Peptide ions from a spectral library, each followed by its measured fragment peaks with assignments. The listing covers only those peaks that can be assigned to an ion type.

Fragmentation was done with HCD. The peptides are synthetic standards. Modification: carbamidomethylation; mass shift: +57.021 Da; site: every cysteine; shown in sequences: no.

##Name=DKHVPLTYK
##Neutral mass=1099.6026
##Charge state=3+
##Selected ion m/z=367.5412
110.07 <7> "Imm-H"
129.10 <15> "y1-H2O"
130.09 <7> "y1-NH3"
136.08 <8> "Imm-Y"
147.11 <15> "y1"
183.15 <10> "int(PL-CO)"
191.10 <7> "b3 2+"
209.14 <4> "int(HV-CO)"
211.14 <8> "int(PL)"
226.12 <7> "b2-H2O"
237.12 <6> "int(TY-CO)"
237.13 <6> "int(HV)"
240.63 <6> "b4 2+"
244.13 <9> "b2"
265.12 <2> "int(TY)"
289.16 <4> "b5 2+"
292.17 <2> "y2-H2O"
294.18 <4> "int(PLT-H2O)"
302.18 <7> "y5-H2O 2+"
310.18 <16> "y2"
311.18 <100> "y5 2+"
312.19 <11> "int(PLT)"
329.20 <3> "y8 3+"
345.70 <4> "b6 2+"
360.72 <2> "y6 2+"
361.54 <4> "prec-H2O 3+"
361.87 <5> "prec-NH3 3+"
363.18 <48> "b3-H2O"
365.23 <3> "int(KHV)"
381.19 <55> "b3"
387.22 <3> "b7-H2O 2+"
396.23 <2> "b7 2+"
411.22 <43> "y3"
429.25 <4> "y7 2+"
452.26 <6> "a4"
462.25 <5> "b4-H2O"
463.23 <4> "b4-NH3"
475.25 <4> "int(PLTY)"
480.26 <30> "b4"
506.30 <3> "y4-H2O"
524.31 <25> "y4"
577.30 <2> "b5"
603.35 <5> "y5-H2O"
621.36 <58> "y5"
791.44 <2> "b7"
$$$$
Match confidence: near certain, 99%

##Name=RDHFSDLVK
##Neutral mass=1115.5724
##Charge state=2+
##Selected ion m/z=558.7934
129.10 <21> "y1-H2O"
130.09 <11> "y1-NH3"
147.11 <49> "y1"
228.17 <2> "y2-H2O"
246.18 <18> "y2"
272.14 <20> "b2"
359.27 <37> "y3"
379.67 <16> "b6 2+"
409.20 <2> "b3"
436.21 <59> "b7 2+"
485.74 <37> "b8 2+"
549.79 <100> "prec-H2O 2+"
556.27 <5> "b4"
643.29 <2> "b5"
708.40 <3> "y6"
758.32 <45> "b6"
845.44 <13> "y7"
871.41 <26> "b7"
942.48 <5> "y8-H2O"
970.47 <55> "b8"
$$$$
Match confidence: near certain, 99%

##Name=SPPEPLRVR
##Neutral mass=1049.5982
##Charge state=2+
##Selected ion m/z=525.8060
157.10 <50> "a2"
175.12 <43> "y1"
185.09 <45> "b2"
264.13 <8> "b3-H2O"
274.19 <4> "y2"
282.14 <6> "b3"
320.72 <38> "y5 2+"
411.19 <24> "b4"
425.25 <13> "y7-NH3 2+"
433.76 <86> "y7 2+"
473.78 <19> "y8-NH3 2+"
482.29 <71> "y8 2+"
516.80 <100> "prec-H2O 2+"
623.40 <13> "y5-NH3"
640.43 <38> "y5"
769.47 <12> "y6"
777.42 <4> "b7"
848.50 <7> "a8"
849.50 <32> "y7-NH3"
866.52 <57> "y7"
876.50 <29> "b8"
$$$$
Match confidence: near certain, 99%

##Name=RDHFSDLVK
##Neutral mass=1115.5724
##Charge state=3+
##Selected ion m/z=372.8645
110.07 <4> "Imm-H"
120.08 <39> "Imm-F"
129.10 <21> "y1-H2O"
130.09 <23> "y1-NH3"
147.11 <25> "y1"
196.10 <2> "b3-H2O 2+"
201.12 <1> "int(DL-CO)"
205.10 <16> "b3 2+"
207.11 <1> "int(FS-CO)"
228.17 <1> "y2-H2O"
229.12 <2> "int(DL)"
235.11 <1> "int(FS)"
246.18 <7> "y2"
272.14 <12> "b2"
278.64 <6> "b4 2+"
313.15 <3> "b5-H2O 2+"
316.15 <8> "int(SDL)"
322.15 <8> "b5 2+"
350.14 <3> "int(FSD)"
354.70 <5> "y6 2+"
359.27 <7> "y3"
366.86 <20> "prec-H2O 3+"
370.66 <15> "b6-H2O 2+"
379.66 <100> "b6 2+"
381.20 <4> "a3"
391.18 <5> "b3-H2O"
392.16 <1> "b3-NH3"
409.19 <50> "b3"
415.22 <2> "int(SDLV)"
423.23 <1> "y7 2+"
427.20 <3> "b7-H2O 2+"
436.21 <17> "b7 2+"
463.22 <2> "int(FSDL)"
474.29 <6> "y4"
485.74 <1> "b8 2+"
556.26 <2> "b4"
561.33 <22> "y5"
708.39 <7> "y6"
740.31 <1> "b6-H2O"
758.32 <20> "b6"
853.40 <1> "b7-H2O"
871.41 <10> "b7"
$$$$
Match confidence: near certain, 99%